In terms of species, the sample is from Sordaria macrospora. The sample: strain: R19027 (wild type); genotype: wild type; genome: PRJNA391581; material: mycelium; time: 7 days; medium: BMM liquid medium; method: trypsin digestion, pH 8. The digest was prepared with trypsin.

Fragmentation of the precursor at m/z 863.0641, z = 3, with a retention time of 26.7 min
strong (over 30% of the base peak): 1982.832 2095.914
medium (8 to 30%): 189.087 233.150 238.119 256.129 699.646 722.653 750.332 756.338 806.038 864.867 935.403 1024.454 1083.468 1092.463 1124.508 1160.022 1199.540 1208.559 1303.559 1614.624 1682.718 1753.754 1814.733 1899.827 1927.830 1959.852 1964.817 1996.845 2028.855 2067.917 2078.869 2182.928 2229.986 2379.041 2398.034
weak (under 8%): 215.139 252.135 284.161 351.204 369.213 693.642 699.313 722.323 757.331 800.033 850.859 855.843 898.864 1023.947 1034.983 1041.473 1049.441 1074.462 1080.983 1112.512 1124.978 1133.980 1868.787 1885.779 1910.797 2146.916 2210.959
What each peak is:
mz,ion
233.15,y(2)+ +TL
1112.51,y(11)+
1959.85,y(19)+
1023.95,y(20)++ +S
215.14,y(2)-H2O+
1024.45,y(10)-NH3+
1885.78,y(18)-NH3+
2028.86,y(20)-H2O+
2229.99,y(22)-NH3+
2398.03,y(24)-NH3+
1199.54,y(24)-NH3++
252.14,b(3)-H2O+
850.86,b(18)-NH3++
Peptide call: ATPASLSGEDHTNGHANGHADNLSTL
Confidence in the match: 0.60
Other contenders: n/a